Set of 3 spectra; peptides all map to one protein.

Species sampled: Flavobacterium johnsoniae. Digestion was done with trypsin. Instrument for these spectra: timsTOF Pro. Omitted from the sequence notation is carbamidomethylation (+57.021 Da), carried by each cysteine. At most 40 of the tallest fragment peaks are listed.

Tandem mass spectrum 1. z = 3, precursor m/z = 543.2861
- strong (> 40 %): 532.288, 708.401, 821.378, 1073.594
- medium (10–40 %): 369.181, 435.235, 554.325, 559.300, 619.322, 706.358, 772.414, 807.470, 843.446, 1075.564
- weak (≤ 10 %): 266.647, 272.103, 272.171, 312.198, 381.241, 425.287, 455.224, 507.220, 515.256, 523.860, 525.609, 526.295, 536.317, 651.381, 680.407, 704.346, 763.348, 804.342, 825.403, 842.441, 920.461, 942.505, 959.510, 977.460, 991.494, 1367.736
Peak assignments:
y_4 2+	266.647
y_2	272.171
a_3	312.198
y_3	435.235
y_4-NH3	515.256
y_4	532.288
b_5-H2O	536.317
b_5	554.325
y_5	619.322
b_6	651.381
a_7	680.407
y_6	706.358
b_7	708.401
y_7-NH3	804.342
b_8	807.470
y_7	821.378
y_9	977.460
Leading candidate: KNPLTPGVDSSPYPR
Match confidence: 0.99
Competing matches: none

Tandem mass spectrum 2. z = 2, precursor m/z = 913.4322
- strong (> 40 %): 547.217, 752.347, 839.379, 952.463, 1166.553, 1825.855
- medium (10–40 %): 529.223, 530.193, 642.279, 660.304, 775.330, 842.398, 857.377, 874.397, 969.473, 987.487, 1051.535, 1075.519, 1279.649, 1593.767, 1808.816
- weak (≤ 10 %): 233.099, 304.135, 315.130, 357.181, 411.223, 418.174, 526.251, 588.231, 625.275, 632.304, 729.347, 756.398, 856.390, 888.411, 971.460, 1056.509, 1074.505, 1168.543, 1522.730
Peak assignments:
b_2	233.099
b_3	304.135
int ANE	315.130
y_3	411.223
b_4	418.174
y_4	526.251
b_5-NH3	530.193
b_5	547.217
a_6	632.304
b_6	660.304
y_6	752.347
b_7	775.330
y_7	839.379
b_8-H2O	856.390
b_8-NH3	857.377
b_8	874.397
y_8	952.463
b_9-H2O	969.473
b_9	987.487
y_9	1051.535
b_10-H2O	1056.509
b_10	1074.505
y_10	1166.553
y_11	1279.649
y_13	1522.730
y_14	1593.767
precursor	1825.855
Leading candidate: TMANEIDVLSPEDYTK
Match confidence: 0.99
Competing matches: none

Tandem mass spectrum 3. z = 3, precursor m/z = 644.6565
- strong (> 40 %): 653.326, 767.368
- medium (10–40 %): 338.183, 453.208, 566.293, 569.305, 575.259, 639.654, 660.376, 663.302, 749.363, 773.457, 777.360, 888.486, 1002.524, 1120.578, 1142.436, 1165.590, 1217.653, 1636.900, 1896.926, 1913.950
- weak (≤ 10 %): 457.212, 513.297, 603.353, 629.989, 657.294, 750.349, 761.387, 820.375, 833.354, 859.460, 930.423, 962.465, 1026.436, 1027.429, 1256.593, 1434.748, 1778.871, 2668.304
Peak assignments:
y_2	338.183
y_3	453.208
y_7-NH3 2+	457.212
y_4	566.293
b_5	603.353
y_5	653.326
b_6	660.376
y_6-H2O	749.363
y_6-NH3	750.349
y_6	767.368
b_7	773.457
y_14-NH3 2+	820.375
b_8	888.486
y_7	930.423
b_9	1002.524
b_10	1165.590
Leading candidate: FKVDLGLDNYNSLDYR
Match confidence: 0.99
Competing matches: none

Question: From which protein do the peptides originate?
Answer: TonB-linked outer membrane protein, SusC/RagA family (SAMN05444388_103166, A0A1M5KPX7).

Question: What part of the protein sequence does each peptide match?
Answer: TMANEIDVLSPEDYTK (256-271), FKVDLGLDNYNSLDYR (469-484), KNPLTPGVDSSPYPR (1054-1068).

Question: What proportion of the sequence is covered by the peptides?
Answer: 47 of 1080 residues; coverage 4%.